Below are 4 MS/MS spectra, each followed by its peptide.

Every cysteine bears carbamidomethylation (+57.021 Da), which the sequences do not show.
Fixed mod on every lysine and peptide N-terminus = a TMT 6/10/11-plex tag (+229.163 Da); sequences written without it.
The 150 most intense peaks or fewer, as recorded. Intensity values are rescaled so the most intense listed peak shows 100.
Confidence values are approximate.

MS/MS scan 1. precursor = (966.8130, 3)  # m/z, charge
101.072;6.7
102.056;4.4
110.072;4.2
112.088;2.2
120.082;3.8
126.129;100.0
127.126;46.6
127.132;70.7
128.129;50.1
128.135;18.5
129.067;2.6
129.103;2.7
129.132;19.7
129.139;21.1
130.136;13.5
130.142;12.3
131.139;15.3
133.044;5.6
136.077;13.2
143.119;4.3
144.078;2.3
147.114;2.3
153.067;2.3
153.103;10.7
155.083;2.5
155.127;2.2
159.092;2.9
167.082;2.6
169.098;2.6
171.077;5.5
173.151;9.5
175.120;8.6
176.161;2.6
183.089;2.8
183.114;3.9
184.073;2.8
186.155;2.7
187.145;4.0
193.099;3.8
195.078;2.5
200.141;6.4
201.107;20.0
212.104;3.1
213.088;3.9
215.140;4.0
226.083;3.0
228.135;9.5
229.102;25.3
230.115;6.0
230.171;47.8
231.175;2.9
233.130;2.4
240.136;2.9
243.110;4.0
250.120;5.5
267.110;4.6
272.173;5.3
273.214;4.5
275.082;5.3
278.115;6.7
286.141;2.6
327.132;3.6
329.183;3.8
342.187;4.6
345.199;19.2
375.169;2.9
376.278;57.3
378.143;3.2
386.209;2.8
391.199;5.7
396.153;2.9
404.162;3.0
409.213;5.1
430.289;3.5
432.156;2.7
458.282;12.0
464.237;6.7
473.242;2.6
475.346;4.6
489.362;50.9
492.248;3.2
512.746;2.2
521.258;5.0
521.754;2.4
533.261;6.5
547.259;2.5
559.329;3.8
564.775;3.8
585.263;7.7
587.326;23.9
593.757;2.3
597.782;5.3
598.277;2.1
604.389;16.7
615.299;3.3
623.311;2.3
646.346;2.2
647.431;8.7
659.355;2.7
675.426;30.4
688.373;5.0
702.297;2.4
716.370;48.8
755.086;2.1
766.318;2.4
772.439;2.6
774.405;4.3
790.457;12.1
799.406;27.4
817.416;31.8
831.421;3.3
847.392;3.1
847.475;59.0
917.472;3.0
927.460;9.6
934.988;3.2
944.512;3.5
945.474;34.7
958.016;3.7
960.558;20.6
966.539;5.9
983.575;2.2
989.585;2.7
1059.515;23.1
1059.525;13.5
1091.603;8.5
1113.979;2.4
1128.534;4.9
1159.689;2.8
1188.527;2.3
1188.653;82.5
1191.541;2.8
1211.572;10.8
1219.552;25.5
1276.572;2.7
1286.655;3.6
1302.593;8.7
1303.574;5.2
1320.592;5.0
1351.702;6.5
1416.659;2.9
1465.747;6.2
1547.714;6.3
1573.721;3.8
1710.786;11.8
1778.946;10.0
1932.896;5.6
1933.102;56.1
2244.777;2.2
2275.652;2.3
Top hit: DIEETQNCTINYPMIGDADLK 99%
Theoretical neutral mass: 2897.4193 Da
Intensity explained: 76%
From protein: Peroxiredoxin (H16_B2239, Q0JZ03)
Marked peaks: 376.278 -> y1+, 489.362 -> y2+, 604.389 -> y3+, 675.426 -> y4+, 790.457 -> y5+, 847.475 -> y6+, 960.558 -> y7+, 1091.603 -> y8+, 1188.653 -> y9+, 1351.702 -> y10+, 1465.747 -> y11+, 345.199 -> b1+, 458.282 -> b2+, 587.326 -> b3+, 716.370 -> b4+, 817.416 -> b5+, 945.474 -> b6+, 1059.515 -> b7+, 1219.552 -> b8+, 1320.592 -> b9+, 1547.714 -> b11+, 1710.786 -> b12+, 772.439 -> y5-H2O+, 799.406 -> b5-H2O+, 927.460 -> b6-H2O+, 1302.593 -> b9-H2O+, 1303.574 -> b9-NH3+, 1416.659 -> b10-NH3+, 430.289 -> a2+, 559.329 -> a3+, 688.373 -> a4+, 187.145 -> int TI-CO, 200.141 -> int IN-CO, 201.107 -> int PM-CO, 212.104 -> int TQ-H2O, 215.140 -> int TI, 228.135 -> int IN, 229.102 -> int PM, 230.115 -> int TQ, 243.110 -> int QN, 250.120 -> int NY-CO, 275.082 -> int NC, 278.115 -> int NY, 286.141 -> int IGD, 329.183 -> int TIN, 342.187 -> int PMI, 375.169 -> int CTI, 391.199 -> int INY, 492.248 -> int TINY, 101.072 -> imm. Q, 102.056 -> imm. E, 133.044 -> imm. C(cam), 136.077 -> imm. Y, 230.171 -> tag ion, 126.129 -> reporter ion, 127.126 -> reporter ion, 127.132 -> reporter ion, 128.129 -> reporter ion, 128.135 -> reporter ion, 129.132 -> reporter ion, 129.139 -> reporter ion, 130.136 -> reporter ion, 130.142 -> reporter ion, 131.139 -> reporter ion, 231.175 -> tag ion isotope

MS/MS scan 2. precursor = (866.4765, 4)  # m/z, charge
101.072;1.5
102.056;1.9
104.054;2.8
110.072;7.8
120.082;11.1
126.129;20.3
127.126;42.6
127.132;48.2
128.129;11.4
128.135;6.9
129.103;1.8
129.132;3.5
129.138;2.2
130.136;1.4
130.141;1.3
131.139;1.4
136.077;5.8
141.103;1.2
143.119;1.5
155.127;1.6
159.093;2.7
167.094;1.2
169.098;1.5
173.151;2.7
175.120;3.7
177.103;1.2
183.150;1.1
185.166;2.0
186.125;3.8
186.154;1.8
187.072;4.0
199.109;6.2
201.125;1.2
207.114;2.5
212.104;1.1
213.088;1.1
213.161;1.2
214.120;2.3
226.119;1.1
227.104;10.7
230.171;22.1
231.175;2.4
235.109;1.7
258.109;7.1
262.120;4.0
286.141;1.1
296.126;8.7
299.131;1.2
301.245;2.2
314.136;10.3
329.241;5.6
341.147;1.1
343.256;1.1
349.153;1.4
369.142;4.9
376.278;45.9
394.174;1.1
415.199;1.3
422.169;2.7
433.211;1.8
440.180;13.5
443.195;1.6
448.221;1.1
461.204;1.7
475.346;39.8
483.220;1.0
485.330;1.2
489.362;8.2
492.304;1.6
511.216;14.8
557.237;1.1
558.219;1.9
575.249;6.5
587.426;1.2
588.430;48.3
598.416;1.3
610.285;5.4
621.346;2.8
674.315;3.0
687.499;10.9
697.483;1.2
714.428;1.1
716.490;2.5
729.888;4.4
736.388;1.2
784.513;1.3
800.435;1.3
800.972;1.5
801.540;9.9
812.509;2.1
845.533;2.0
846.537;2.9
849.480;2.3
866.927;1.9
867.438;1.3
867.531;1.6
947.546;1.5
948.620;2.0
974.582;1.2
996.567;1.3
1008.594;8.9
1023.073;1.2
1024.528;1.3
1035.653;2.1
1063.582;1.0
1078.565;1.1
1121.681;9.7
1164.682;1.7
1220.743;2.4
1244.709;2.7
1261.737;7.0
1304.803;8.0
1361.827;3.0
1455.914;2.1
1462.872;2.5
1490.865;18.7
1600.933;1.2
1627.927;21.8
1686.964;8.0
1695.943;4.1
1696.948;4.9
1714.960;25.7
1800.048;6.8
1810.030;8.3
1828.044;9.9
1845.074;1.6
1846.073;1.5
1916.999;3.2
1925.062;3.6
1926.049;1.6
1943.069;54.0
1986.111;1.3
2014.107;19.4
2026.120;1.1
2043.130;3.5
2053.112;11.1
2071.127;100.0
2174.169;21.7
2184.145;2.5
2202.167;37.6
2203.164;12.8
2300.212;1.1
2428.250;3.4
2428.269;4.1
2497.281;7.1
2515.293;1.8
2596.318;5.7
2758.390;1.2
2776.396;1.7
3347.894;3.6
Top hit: VYENIVKGEHSIDAGMPESFNVLVK 99%
Theoretical neutral mass: 3461.8837 Da
Intensity explained: 82%
From protein: DNA-directed RNA polymerase subunit beta (rpoB, Q0K606)
Marked peaks: 376.278 -> y1+, 475.346 -> y2+, 588.430 -> y3+, 687.499 -> y4+, 801.540 -> y5+, 948.620 -> y6+, 1035.653 -> y7+, 1164.682 -> y8+, 1261.737 -> y9+, 329.241 -> b1+, 492.304 -> b2+, 621.346 -> b3+, 947.546 -> b6+, 1304.803 -> b7+, 1361.827 -> b8+, 1490.865 -> b9+, 1627.927 -> b10+, 1714.960 -> b11+, 1828.044 -> b12+, 1943.069 -> b13+, 2014.107 -> b14+, 2071.127 -> b15+, 2202.167 -> b16+, 2428.250 -> b18+, 2515.293 -> b19+, 2776.396 -> b21+, 784.513 -> y5-NH3+, 1244.709 -> y9-NH3+, 1696.948 -> b11-H2O+, 1810.030 -> b12-H2O+, 1925.062 -> b13-H2O+, 2053.112 -> b15-H2O+, 2184.145 -> b16-H2O+, 2497.281 -> b19-H2O+, 2758.390 -> b21-H2O+, 301.245 -> a1+, 1462.872 -> a9+, 1686.964 -> a11+, 1800.048 -> a12+, 1986.111 -> a14+, 2043.130 -> a15+, 2174.169 -> a16+, 185.166 -> int IV-CO, 186.125 -> int NV-CO, 187.072 -> int GE, 199.109 -> int PE-CO, 201.125 -> int SI, 207.114 -> int SF-CO, 213.161 -> int IV, 214.120 -> int NV, 227.104 -> int PE, 235.109 -> int SF, 262.120 -> int FN, 296.126 -> int PES-H2O, 314.136 -> int PES, 349.153 -> int SFN, 448.221 -> int SFNV, 461.204 -> int PESF, 575.249 -> int PESFN, 674.315 -> int PESFNV, 102.056 -> imm. E, 104.054 -> imm. M, 110.072 -> imm. H, 120.082 -> imm. F, 136.077 -> imm. Y, 230.171 -> tag ion, 126.129 -> reporter ion, 127.126 -> reporter ion, 127.132 -> reporter ion, 128.129 -> reporter ion, 128.135 -> reporter ion, 129.132 -> reporter ion, 129.138 -> reporter ion, 130.136 -> reporter ion, 130.141 -> reporter ion, 131.139 -> reporter ion, 231.175 -> tag ion isotope, 1926.049 -> b13-H2O+ isotope, 2203.164 -> b16+ isotope

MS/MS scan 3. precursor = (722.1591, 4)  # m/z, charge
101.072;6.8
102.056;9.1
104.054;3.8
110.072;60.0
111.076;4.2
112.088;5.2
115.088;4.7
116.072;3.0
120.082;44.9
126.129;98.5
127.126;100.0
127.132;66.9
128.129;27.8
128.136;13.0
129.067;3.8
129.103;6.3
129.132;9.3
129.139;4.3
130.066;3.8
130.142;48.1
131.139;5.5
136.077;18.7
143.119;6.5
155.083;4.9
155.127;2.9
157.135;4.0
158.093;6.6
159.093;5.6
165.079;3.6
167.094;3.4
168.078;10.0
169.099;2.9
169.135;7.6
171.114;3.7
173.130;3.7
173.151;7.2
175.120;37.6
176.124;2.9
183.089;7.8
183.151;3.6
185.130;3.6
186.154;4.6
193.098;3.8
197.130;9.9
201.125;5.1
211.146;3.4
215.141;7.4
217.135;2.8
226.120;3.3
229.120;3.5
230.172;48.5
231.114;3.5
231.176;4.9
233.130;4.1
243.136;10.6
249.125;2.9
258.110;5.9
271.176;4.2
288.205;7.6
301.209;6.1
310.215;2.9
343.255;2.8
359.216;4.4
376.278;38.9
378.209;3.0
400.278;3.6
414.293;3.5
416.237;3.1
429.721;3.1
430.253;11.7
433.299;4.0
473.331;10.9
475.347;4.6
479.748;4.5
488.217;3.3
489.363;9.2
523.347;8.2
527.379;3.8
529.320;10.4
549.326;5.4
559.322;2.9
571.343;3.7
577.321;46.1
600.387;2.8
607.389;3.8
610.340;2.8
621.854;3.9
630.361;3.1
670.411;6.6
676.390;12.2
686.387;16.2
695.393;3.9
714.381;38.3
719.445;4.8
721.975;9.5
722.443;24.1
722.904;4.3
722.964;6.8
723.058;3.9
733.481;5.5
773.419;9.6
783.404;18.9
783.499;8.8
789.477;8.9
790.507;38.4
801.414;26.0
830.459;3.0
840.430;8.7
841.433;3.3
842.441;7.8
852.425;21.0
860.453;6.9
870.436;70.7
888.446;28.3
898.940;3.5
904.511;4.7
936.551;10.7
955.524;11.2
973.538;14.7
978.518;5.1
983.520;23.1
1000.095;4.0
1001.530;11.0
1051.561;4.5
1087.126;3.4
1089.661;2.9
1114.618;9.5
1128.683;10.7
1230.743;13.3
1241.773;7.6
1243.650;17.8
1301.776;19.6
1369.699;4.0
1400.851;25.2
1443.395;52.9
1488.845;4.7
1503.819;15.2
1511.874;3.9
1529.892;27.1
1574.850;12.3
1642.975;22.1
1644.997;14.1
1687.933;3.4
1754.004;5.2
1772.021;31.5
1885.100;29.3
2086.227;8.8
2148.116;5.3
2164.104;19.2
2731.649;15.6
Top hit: EAFHSSILELEVAGKSEQALLR 99%
Theoretical neutral mass: 2884.6064 Da
Intensity explained: 64%
From protein: Large ribosomal subunit protein bL25 (rplY, Q0KEP9)
Marked peaks: 175.120 -> y1+, 288.205 -> y2+, 600.387 -> y5+, 1230.743 -> y9+, 1301.776 -> y10+, 1400.851 -> y11+, 1529.892 -> y12+, 1642.975 -> y13+, 1772.021 -> y14+, 1885.100 -> y15+, 359.216 -> b1+, 430.253 -> b2+, 577.321 -> b3+, 714.381 -> b4+, 801.414 -> b5+, 888.446 -> b6+, 1001.530 -> b7+, 1114.618 -> b8+, 1243.650 -> b9+, 904.511 -> b21+++, 158.093 -> y1-NH3+, 271.176 -> y2-NH3+, 1511.874 -> y12-H2O+, 1754.004 -> y14-H2O+, 783.404 -> b5-H2O+, 870.436 -> b6-H2O+, 983.520 -> b7-H2O+, 549.326 -> a3+, 686.387 -> a4+, 773.419 -> a5+, 860.453 -> a6+, 973.538 -> a7+, 129.067 -> int AG, 143.119 -> int VA-CO, 157.135 -> int AL-CO, 171.114 -> int VA, 173.130 -> int SI-CO, 185.130 -> int AL, 201.125 -> int SI, 215.141 -> int LE-CO, 229.120 -> int EV, 243.136 -> int LE, 258.110 -> int EQ, 101.072 -> imm. Q, 102.056 -> imm. E, 110.072 -> imm. H, 112.088 -> imm. R-NH3, 120.082 -> imm. F, 230.172 -> tag ion, 126.129 -> reporter ion, 127.126 -> reporter ion, 127.132 -> reporter ion, 128.129 -> reporter ion, 128.136 -> reporter ion, 129.132 -> reporter ion, 129.139 -> reporter ion, 130.142 -> reporter ion, 131.139 -> reporter ion, 111.076 -> imm. H isotope, 176.124 -> y1+ isotope, 231.176 -> tag ion isotope

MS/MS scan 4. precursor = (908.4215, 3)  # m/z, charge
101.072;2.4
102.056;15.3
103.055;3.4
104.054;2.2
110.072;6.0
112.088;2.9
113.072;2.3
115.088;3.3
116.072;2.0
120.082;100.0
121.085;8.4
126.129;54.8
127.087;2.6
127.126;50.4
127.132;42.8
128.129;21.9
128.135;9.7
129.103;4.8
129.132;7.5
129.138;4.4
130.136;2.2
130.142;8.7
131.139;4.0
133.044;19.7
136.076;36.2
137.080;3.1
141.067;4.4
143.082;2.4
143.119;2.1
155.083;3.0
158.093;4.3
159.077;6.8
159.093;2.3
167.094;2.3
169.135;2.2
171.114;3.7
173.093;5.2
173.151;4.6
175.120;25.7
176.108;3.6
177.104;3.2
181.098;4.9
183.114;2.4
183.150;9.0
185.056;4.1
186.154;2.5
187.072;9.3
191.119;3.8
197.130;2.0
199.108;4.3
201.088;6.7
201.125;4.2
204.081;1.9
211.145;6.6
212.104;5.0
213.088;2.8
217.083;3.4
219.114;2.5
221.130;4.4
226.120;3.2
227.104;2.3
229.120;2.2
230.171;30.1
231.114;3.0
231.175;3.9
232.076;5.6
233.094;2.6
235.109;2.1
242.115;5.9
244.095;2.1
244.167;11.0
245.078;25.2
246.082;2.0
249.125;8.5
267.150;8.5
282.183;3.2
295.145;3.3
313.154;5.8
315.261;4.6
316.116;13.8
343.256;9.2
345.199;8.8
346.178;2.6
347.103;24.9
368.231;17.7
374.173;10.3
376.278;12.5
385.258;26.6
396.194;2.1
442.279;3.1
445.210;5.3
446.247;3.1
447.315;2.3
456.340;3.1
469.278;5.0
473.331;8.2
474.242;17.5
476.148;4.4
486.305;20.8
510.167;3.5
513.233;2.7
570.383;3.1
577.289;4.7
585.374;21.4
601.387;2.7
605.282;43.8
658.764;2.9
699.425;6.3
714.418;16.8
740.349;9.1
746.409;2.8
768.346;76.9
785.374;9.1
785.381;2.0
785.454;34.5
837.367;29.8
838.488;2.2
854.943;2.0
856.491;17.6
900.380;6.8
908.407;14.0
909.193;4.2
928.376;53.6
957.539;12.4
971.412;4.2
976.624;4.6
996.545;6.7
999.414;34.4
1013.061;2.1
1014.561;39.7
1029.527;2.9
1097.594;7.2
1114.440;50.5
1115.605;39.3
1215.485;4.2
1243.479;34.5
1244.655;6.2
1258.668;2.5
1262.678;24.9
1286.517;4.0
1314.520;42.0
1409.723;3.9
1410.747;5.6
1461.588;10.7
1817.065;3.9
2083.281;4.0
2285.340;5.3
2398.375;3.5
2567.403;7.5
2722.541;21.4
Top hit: DEMYCADEAFFTGTAAEVTPIR 99%
Theoretical neutral mass: 2722.2458 Da
Intensity explained: 81%
From protein: Branched-chain-amino-acid aminotransferase (ilvE, Q0KE61)
Marked peaks: 175.120 -> y1+, 385.258 -> y3+, 486.305 -> y4+, 585.374 -> y5+, 714.418 -> y6+, 785.454 -> y7+, 856.491 -> y8+, 957.539 -> y9+, 1014.561 -> y10+, 1115.605 -> y11+, 1262.678 -> y12+, 345.199 -> b1+, 474.242 -> b2+, 605.282 -> b3+, 768.346 -> b4+, 928.376 -> b5+, 999.414 -> b6+, 1114.440 -> b7+, 1243.479 -> b8+, 1314.520 -> b9+, 1461.588 -> b10+, 158.093 -> y1-NH3+, 368.231 -> y3-NH3+, 469.278 -> y4-NH3+, 838.488 -> y8-H2O+, 996.545 -> y10-H2O+, 1097.594 -> y11-H2O+, 446.247 -> a2+, 577.289 -> a3+, 740.349 -> a4+, 900.380 -> a5+, 1215.485 -> a8+, 115.088 -> int AA-CO, 141.067 -> int TG-H2O, 143.082 -> int AA, 155.083 -> int TA-H2O, 159.077 -> int TG, 171.114 -> int TP-CO, 173.093 -> int TA, 181.098 -> int TP-H2O, 183.114 -> int VT-H2O, 183.150 -> int PI-CO, 187.072 -> int AD, 191.119 -> int AF-CO, 199.108 -> int TP, 201.088 -> int EA, 201.125 -> int VT, 204.081 -> int CA-CO, 211.145 -> int PI, 217.083 -> int DE-CO, 219.114 -> int AF, 221.130 -> int FT-CO, 229.120 -> int EV, 231.114 -> int FT-H2O, 232.076 -> int CA, 245.078 -> int DE, 249.125 -> int FT, 267.150 -> int FF-CO, 295.145 -> int FF, 316.116 -> int ADE, 347.103 -> int CAD, 396.194 -> int FFT, 476.148 -> int CADE, 510.167 -> int YCAD, 102.056 -> imm. E, 104.054 -> imm. M, 112.088 -> imm. R-NH3, 120.082 -> imm. F, 133.044 -> imm. C(cam), 136.076 -> imm. Y, 230.171 -> tag ion, 126.129 -> reporter ion, 127.126 -> reporter ion, 127.132 -> reporter ion, 128.129 -> reporter ion, 128.135 -> reporter ion, 129.132 -> reporter ion, 129.138 -> reporter ion, 130.136 -> reporter ion, 130.142 -> reporter ion, 131.139 -> reporter ion, 121.085 -> imm. F isotope, 137.080 -> imm. Y isotope, 231.175 -> tag ion isotope, 246.082 -> int DE isotope

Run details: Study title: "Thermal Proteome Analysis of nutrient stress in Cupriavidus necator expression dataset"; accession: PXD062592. The sample material stems from Cupriavidus necator H16. The peptides result from digestion with trypsin. The instrument used was Q Exactive. Fragment peaks have been charge-reduced to 1+ wherever their charge could be determined.